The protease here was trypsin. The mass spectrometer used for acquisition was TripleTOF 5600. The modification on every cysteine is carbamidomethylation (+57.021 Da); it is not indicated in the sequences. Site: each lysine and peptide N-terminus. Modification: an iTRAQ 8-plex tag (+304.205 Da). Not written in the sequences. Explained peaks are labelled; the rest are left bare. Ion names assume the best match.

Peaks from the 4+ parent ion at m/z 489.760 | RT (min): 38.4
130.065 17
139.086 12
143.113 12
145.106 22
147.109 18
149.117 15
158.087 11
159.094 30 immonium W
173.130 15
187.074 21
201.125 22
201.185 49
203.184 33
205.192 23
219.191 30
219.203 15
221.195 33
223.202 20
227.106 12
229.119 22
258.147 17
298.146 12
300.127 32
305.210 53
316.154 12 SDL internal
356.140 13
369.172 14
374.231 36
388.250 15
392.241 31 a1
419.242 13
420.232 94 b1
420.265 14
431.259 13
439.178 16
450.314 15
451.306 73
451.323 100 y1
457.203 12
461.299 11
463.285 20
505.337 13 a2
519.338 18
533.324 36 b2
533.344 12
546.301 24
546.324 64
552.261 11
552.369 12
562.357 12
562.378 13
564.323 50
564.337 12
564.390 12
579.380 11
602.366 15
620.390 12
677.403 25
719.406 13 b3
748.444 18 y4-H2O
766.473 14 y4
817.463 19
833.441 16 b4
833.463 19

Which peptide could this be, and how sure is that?
DIWNMEPSDLK (confidence 0.99)

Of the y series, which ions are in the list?
y1 and y4.

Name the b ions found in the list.
b1, b2, b3 and b4.

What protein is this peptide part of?
Alpha-1,4 glucan phosphorylase (PYGL, A0ABI7WQR6), residues 824 to 834.

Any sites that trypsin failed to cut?
None were missed.